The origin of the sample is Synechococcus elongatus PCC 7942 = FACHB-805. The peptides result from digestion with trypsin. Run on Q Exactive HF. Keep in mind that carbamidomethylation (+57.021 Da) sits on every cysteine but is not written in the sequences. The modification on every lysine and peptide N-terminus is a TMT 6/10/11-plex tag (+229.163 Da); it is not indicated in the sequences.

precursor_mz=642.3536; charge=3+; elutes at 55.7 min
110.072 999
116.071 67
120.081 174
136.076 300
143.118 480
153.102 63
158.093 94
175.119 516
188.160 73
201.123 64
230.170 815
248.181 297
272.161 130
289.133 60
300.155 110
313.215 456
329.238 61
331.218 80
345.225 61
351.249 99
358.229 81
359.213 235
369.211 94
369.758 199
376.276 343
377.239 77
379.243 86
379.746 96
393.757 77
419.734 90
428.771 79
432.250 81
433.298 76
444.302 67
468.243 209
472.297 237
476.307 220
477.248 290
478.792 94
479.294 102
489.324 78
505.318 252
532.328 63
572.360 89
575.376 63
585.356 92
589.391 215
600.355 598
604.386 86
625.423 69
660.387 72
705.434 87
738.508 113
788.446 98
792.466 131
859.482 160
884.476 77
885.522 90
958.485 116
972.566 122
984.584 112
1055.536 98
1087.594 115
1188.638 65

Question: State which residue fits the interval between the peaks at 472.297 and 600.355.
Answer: Between the peaks lies a gap of 128.058, matching glutamine (Q), for which the residue mass is 128.059.

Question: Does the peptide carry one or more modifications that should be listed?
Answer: None to report.

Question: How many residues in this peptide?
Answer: 14 residues long.

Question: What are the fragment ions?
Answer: y1 175.12; y4 532.33; y5 660.39; y6 788.45; y7 859.48; y8 972.57; y9 1087.59; y10 1188.64; b1 359.21; b2 472.30; b3 600.36; b4^2 369.21; b5^2 419.73; b6^2 477.25; y1-NH3 158.09; y2-NH3 289.13; b6-H2O^2 468.24; a1 331.22; a2 444.30; a3 572.36; int. DLA 300.16; H immonium 110.07; whole tag 230.17

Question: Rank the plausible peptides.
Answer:
1. EIQHTDLAQQLLMR | confident

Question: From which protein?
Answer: Translation initiation factor IF-3 (infC, Q31S72), residues 138 to 151.

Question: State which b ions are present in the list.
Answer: b1, b2, b3, b4, b5 and b6.